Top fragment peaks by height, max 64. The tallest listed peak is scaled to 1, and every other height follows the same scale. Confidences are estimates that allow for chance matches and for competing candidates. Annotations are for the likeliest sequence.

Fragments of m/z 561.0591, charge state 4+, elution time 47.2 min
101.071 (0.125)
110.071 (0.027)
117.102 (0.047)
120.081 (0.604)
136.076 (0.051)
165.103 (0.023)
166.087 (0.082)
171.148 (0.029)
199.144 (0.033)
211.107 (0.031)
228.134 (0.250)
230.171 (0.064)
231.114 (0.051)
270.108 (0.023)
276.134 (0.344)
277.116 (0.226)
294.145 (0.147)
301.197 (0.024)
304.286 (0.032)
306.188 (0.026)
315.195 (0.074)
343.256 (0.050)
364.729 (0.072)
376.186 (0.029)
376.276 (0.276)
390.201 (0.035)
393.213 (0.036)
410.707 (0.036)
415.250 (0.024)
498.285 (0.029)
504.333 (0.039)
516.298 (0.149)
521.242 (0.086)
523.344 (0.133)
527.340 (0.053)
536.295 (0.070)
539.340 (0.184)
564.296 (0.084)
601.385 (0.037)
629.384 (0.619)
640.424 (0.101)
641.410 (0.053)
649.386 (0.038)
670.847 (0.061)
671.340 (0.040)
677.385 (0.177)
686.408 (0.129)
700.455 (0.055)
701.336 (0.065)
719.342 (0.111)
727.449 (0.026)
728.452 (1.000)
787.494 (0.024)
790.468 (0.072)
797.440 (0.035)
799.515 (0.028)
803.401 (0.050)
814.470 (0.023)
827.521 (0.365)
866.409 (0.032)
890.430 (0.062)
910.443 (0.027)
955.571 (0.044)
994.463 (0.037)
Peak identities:
376.276,y1 +K[TMT6plex]
504.333,y2 +Q
536.295,y7^2
670.847,y10^2 +PGD
343.256,b1 +[TMT6plex]-L
527.340,b3 +PS
640.424,b4 +L
787.494,b5 +F
719.342,y11-NH3^2
270.108,int(PGD)
101.071,immonium Q
110.071,immonium H
120.081,immonium F
230.171,cleaved tag
Assignment: [TMT6plex]-LPSLFNPGDPDAFHQK[TMT6plex] (confidence 99%)
Modified residues: a TMT 6/10/11-plex tag on the N-terminus and a TMT 6/10/11-plex tag on K16 | Theoretical neutral mass: 2240.1995 Da | Mass error: +3.5 ppm | Intensity explained: 23% | Backbone bonds with an ion: 8 of 15 | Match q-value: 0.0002 | Protein match: Conserved oligomeric Golgi complex subunit 2 (Cog2, A6KJ08) | Taxon: Rattus norvegicus | Precursor neutral mass: 2240.207 Da | Order not shown by the fragments: P2-S3, P7-D9, P10-H14

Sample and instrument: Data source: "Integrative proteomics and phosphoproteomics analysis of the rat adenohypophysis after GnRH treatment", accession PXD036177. Source species: Rattus norvegicus. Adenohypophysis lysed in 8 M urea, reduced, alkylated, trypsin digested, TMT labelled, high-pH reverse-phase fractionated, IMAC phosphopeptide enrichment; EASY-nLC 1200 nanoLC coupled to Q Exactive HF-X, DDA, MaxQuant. The sample: material: adenohypophysis; multiplexed conditions: negative control and GnRH (gonadorelin) treated. Protein digestion was performed with trypsin. Fragmentation method: HCD.